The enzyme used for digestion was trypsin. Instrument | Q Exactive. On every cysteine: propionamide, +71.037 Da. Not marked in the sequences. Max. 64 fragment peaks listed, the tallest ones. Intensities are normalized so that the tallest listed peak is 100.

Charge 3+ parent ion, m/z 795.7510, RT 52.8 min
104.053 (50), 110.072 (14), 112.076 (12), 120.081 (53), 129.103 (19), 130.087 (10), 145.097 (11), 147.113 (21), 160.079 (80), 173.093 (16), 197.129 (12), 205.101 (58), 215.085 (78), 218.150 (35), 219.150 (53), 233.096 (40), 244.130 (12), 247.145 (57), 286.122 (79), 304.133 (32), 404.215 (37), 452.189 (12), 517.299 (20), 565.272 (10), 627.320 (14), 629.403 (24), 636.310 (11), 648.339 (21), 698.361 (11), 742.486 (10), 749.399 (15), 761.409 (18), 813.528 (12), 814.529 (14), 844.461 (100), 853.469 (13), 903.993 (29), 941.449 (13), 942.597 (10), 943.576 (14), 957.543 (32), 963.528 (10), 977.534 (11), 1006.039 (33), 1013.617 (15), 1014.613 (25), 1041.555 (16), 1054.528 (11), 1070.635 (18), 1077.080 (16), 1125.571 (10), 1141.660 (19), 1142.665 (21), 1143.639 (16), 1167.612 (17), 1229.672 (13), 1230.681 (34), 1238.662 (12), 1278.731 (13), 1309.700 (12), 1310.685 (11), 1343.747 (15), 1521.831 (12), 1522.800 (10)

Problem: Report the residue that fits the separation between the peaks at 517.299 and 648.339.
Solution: Measured gap 131.040 versus residue mass 131.040: a match to methionine (M).

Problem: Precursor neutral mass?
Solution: 2384.231 Da; that is (m/z − 1.00728) times 3.

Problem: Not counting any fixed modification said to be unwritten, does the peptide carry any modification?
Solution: No, none to report.

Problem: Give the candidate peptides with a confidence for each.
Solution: MTAAGFTLAGADHAIIPVMLGEAK
Probability correct: 0.99

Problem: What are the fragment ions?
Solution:
ion	m/z
imm. M	104.05
imm. H	110.07
imm. F	120.08
y1-H2O+	129.10
y1-NH3+	130.09
int TA-CO	145.10
y1+	147.11
int TA	173.09
int PV	197.13
a2+	205.10
b2-H2O+	215.09
y2+	218.15
b2+	233.10
int TAA	244.13
b3-H2O+	286.12
b3+	304.13
y4+	404.22
y5+	517.30
int PVMLGE	627.32
y6+	648.34
y15++	761.41
y8+	844.46
y17++	853.47
y18++	903.99
y9+	957.54
y19++	977.53
y20++	1006.04
y21++	1041.56
y10+	1070.64
y22++	1077.08
y11+	1141.66
y11+ isotope	1142.67
y12+	1278.73

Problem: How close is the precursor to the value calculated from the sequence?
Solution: We calculate m/z 795.7484, so the error is +3.3 ppm.

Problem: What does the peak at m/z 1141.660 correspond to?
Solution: The peak at m/z 1141.660 comes from y11+, that is, the last 11 residues (AIIPVMLGEAK), charge 1+.